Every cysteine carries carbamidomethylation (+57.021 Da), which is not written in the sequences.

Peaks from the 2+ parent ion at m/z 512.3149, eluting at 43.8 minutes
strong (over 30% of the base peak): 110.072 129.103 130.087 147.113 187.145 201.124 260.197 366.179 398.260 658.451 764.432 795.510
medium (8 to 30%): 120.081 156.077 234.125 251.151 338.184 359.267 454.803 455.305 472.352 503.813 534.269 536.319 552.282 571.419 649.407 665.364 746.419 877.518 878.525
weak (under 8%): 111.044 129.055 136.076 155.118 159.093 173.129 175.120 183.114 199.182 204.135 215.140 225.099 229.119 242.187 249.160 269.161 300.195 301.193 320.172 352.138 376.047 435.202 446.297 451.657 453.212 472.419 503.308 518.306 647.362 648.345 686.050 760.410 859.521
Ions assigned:
mz,ion
110.072,Imm-H
129.103,y1-H2O
130.087,y1-NH3
147.113,y1
201.124,a2
225.099,internal HS
229.119,b2
242.187,y2-H2O
251.151,internal LH
260.197,y2
300.195,internal SVL
338.184,a3
359.267,y3
366.179,b3
398.260,y7++
435.202,b4-H2O
453.212,b4
454.803,y8++
455.305,y8++ isotope
472.352,y4
503.308,precursor-H2O++
534.269,b5-H2O
552.282,b5
571.419,y5
658.451,y6
665.364,b6
746.419,b7-H2O
764.432,b7
795.510,y7
877.518,b8
878.525,b8 isotope
Assignment: N[+0.9840]LHSVLVIK
Assignment confidence: almost certain, 99%
Modifications: deamidation on N1
Elemental formula: C47H82N12O13
Theoretical neutral mass: 1022.6124 Da
Bond coverage: 8 of 8
Source protein: Ran-binding protein 6 (RANBP6, O60518)
Protein's organism: Homo sapiens
Precursor neutral mass: 1022.615 Da

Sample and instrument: The sample under study is from Homo sapiens. Proteins were digested with trypsin. Fragment ions were generated by HCD.